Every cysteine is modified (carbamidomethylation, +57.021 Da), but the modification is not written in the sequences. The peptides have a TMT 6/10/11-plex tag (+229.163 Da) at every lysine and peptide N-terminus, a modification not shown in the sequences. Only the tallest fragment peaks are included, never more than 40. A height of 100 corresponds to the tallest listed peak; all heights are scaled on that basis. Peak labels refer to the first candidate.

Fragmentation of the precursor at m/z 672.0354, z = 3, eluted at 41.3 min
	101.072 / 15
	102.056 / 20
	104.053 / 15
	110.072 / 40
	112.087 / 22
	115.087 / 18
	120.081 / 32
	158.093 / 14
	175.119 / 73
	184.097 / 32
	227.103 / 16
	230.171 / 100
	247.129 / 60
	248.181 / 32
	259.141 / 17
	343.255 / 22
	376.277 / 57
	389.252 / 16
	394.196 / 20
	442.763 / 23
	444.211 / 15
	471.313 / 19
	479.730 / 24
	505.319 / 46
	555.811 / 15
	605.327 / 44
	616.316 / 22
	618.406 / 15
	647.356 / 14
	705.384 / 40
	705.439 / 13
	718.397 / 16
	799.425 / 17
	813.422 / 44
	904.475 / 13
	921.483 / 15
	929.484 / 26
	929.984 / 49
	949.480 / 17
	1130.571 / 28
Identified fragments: 175.119 y1 +R | 389.252 y3 +IT | 605.327 y5 +SE | 904.475 y8 +LAD | 1130.571 y10 +PE | 343.255 b1 +L | 471.313 b2 +Q | 442.763 b5^2 +QER | 555.811 b7^2 +PE | 705.384 b10^2 +LAD | 813.422 b12^2 +SE | 158.093 y1-17 | 259.141 y2-17 | 101.072 immonium Q | 102.056 immonium E | 112.087 immonium R-17 | 230.171 cleaved tag
Top candidate: LQQERPELADSEITR, 90%
Calculated monoisotopic mass: 2013.0694 Da | Mass error: +7.4 ppm | Protein match: Upstream binding transcription factor (ubtf, A0A669DRL2) | Measured neutral mass: 2013.084 Da

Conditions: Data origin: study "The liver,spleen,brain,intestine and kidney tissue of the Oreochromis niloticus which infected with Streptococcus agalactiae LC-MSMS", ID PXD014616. The sample originates from Oreochromis niloticus niloticus. Conditions of this sample: fraction: 5. Digested with trypsin. Instrument: Q Exactive (fragmentation by HCD).